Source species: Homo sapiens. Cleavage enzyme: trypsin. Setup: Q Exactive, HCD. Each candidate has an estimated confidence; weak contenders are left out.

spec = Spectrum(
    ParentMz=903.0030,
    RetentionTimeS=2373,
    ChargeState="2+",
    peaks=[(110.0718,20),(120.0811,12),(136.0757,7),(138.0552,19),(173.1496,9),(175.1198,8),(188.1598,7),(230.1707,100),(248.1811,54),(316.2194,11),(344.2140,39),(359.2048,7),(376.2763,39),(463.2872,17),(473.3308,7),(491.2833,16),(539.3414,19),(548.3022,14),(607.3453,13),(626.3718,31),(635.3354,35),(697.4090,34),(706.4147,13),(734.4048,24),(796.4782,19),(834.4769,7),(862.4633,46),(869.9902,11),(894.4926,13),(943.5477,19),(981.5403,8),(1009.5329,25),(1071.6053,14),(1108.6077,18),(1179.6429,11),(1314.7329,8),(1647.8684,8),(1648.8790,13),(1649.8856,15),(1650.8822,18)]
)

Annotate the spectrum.
376.28: y(1) +K[TMT6plex]
539.34: y(2) +Y
626.37: y(3) +S
697.41: y(4) +A
796.48: y(5) +V
943.55: y(6) +F
1071.61: y(7) +Q
1314.73: y(10) +GSV
344.21: b(1) +[TMT6plex]-N
491.28: b(2) +F
548.30: b(3) +G
635.34: b(4) +S
734.40: b(5) +V
862.46: b(6) +Q
1009.53: b(7) +F
1108.61: b(8) +V
1179.64: b(9) +A
316.22: a(1)
463.29: a(2)
607.35: a(4)
706.41: a(5)
981.54: a(7)
894.49: p-NH3++
120.08: immonium F
136.08: immonium Y
230.17: intact tag

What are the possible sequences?
[TMT6plex]-NFGSVQFVASYK[TMT6plex]
Confidence in the match: high, 99%

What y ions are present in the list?
y1, y2, y3, y4, y5, y6, y7 and y10.

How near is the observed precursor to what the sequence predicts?
Error in ppm: -0.6 (calculated m/z 903.0035).

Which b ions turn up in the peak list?
b1, b2, b3, b4, b5, b6, b7, b8 and b9.